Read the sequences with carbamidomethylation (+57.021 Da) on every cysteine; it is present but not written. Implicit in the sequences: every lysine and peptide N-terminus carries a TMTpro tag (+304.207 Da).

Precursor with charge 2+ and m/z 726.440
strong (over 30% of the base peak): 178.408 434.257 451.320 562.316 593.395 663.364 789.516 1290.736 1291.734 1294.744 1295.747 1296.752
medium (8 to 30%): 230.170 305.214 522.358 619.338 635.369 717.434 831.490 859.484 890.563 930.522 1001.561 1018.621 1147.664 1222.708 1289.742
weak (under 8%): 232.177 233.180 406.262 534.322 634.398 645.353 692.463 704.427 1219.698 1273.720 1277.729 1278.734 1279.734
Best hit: EQTPVAAK (0.99)
PTMs: only the fixed ones | Chemical formula: C52[13C]14H112N12[15N]4O19 | Explained intensity: 55% | Source protein: Mitochondrial peptide methionine sulfoxide reductase (MSRA, Q9UJ68) | Measured neutral mass: 1450.865 Da | Order not fixed by the main ion series: none
Peak assignments:
  451.320 y1 +K
  522.358 y2 +A
  593.395 y3 +A
  692.463 y4 +V
  789.516 y5 +P
  890.563 y6 +T
  1018.621 y7 +Q
  434.257 b1 +E
  562.316 b2 +Q
  663.364 b3 +T
  859.484 b5 +PV
  930.522 b6 +A
  1001.561 b7 +A
  645.353 b3-H2O
  406.262 a1
  534.322 a2
  635.369 a3
  831.490 a5
  717.434 precursor-H2O^2
  305.214 cleaved tag

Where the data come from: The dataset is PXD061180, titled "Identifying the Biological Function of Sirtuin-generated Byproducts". Sample: Homo sapiens. Experimental condition: strain: HCT116; material: cell lysate; extract: soluble fraction after 48-58 °C heat gradient; multiplexed treatments: water control, O-acetyl-ADP-ribose, ADP-ribose, nicotinamide, NAD, AMP (1 mM each). Digestion of the proteins employed trypsin. These are HCD spectra acquired on Orbitrap Fusion Lumos.